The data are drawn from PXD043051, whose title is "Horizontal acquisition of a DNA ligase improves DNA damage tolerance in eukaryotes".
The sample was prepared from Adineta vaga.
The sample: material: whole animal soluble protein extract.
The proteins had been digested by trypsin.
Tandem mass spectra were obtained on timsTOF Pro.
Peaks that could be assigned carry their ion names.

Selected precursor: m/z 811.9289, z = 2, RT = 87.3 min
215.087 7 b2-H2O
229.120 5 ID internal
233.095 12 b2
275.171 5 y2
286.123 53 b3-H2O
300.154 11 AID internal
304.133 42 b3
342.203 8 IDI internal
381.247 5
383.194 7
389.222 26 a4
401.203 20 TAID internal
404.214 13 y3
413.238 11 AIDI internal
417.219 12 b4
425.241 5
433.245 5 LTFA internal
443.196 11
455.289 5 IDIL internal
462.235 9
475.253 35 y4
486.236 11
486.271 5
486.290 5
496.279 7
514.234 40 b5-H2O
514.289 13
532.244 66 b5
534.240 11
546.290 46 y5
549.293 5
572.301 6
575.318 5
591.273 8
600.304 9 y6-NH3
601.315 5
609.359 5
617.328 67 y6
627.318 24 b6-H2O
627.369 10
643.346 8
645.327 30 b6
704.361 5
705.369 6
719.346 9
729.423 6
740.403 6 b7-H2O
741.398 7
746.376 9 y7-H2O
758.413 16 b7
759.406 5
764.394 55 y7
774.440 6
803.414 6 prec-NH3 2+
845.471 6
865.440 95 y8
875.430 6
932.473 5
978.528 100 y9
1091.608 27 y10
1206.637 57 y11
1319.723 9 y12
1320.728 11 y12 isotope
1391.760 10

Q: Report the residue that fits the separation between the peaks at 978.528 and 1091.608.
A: The gap equals 113.080 and corresponds to leucine or isoleucine (L/I), which has a residue mass of 113.084.

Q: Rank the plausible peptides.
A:
1. MTAIDILTFAAAEQK - 99%

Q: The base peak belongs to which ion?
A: m/z 978.528, ion y9, the last 9 residues (LTFAAAEQK), charge 1+.

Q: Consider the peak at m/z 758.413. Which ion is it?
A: The signal at m/z 758.413 corresponds to b7, namely the first 7 residues (MTAIDIL), charge 1+.